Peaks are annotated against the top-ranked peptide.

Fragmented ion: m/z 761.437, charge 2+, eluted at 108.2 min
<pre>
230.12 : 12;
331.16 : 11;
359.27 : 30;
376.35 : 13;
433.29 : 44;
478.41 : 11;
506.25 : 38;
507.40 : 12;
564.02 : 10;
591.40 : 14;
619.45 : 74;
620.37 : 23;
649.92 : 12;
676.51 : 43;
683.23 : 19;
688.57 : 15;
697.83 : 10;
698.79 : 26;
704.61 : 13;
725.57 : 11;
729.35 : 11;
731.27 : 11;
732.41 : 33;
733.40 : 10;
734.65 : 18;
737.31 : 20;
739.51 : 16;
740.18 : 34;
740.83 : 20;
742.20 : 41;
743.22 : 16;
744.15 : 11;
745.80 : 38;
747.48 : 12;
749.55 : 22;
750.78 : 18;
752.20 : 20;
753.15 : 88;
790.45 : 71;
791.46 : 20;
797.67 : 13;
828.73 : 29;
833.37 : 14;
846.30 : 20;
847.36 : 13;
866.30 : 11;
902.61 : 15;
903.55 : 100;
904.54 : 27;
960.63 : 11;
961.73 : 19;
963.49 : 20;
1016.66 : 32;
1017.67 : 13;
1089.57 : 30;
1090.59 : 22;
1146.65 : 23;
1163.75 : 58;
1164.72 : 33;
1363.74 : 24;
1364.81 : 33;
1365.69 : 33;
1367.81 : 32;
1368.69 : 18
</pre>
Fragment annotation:
376.35: y1
433.29: y2
676.51: y4
790.45: y5
903.55: y6
1016.66: y7
1163.75: y8
359.27: b1
506.25: b2
619.45: b3
732.41: b4
960.63: b6
1089.57: b7
1146.65: b8
331.16: a1
478.41: a2
591.40: a3
507.40: b2 iso1
620.37: b3 iso1
733.40: b4 iso1
791.46: y5 iso1
904.54: y6 iso1
1017.67: y7 iso1
1090.59: b7 iso1
1164.72: y8 iso1
Best candidate: [TMT6plex]-EFILNNEGK[TMT6plex]
Conf.: very high, 99%
Modifications: a TMT 6/10/11-plex tag on the N-terminus and a TMT 6/10/11-plex tag on K9 | Elemental formula: C63[13C]8H114N14[15N]2O20 | Share of listed intensity explained: 49% | Precursor neutral mass: 1520.859 Da | Order not shown by the fragments: none

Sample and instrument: Sample species: Homo sapiens. The enzyme used for digestion was trypsin. The instrument in this experiment was Orbitrap Fusion; ions were fragmented by CID. Expect fragment mass errors of up to 0.5 m/z.